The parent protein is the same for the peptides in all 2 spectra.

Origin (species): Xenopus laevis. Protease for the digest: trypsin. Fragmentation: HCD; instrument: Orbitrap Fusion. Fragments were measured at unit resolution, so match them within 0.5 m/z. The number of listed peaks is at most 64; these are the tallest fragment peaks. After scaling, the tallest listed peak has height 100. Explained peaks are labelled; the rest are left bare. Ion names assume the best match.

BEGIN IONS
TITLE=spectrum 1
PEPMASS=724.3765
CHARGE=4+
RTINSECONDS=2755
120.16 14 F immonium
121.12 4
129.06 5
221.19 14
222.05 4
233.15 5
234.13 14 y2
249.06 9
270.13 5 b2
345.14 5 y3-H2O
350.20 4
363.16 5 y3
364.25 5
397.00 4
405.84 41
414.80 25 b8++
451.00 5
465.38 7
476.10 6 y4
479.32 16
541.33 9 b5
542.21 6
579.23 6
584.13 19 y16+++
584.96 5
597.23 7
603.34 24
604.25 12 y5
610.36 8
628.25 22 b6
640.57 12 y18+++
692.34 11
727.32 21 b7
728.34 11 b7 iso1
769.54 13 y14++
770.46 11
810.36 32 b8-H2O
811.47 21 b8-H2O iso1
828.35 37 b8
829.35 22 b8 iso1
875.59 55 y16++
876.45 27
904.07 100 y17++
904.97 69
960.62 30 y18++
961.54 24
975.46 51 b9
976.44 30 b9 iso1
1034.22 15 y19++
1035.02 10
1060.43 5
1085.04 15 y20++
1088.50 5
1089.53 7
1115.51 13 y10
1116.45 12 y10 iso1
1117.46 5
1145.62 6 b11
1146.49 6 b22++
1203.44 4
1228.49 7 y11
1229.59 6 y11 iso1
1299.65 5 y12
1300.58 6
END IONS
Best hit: RLAAESVTFIGPDTHAIHAMGDKIESK
Match confidence: very high
Lower-ranked matches: none close

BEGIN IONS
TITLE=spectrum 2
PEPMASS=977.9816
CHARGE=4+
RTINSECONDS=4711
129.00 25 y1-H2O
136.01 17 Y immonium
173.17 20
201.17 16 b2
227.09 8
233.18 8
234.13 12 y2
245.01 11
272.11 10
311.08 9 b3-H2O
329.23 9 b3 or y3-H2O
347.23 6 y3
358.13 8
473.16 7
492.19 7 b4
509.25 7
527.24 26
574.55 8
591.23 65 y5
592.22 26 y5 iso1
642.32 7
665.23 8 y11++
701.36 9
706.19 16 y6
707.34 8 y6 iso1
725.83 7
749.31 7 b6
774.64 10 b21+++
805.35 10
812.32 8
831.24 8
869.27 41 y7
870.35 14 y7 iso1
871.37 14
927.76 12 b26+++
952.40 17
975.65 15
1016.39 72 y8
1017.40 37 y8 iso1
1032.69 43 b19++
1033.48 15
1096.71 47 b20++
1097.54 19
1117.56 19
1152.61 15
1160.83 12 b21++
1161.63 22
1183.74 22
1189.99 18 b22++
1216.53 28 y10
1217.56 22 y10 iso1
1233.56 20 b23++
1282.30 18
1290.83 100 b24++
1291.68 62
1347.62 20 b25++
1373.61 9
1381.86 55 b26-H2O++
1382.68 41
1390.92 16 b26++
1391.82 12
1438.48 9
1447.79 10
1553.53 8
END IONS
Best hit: LSQYQEPHSLPGVRVDSGIQEGSDISIFYDPM[Oxidation]ISK
Match confidence: very high
Lower-ranked matches: none close

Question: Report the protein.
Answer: Propionyl-CoA carboxylase alpha chain, mitochondrial (pcca.L, A0A1L8HH71).

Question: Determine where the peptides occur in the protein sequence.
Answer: RLAAESVTFIGPDTHAIHAMGDKIESK (151-177), LSQYQEPHSLPGVRVDSGIQEGSDISIFYDPMISK (413-447).

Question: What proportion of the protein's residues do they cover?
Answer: Residues covered: 62; residues in the protein: 724; coverage: 9%.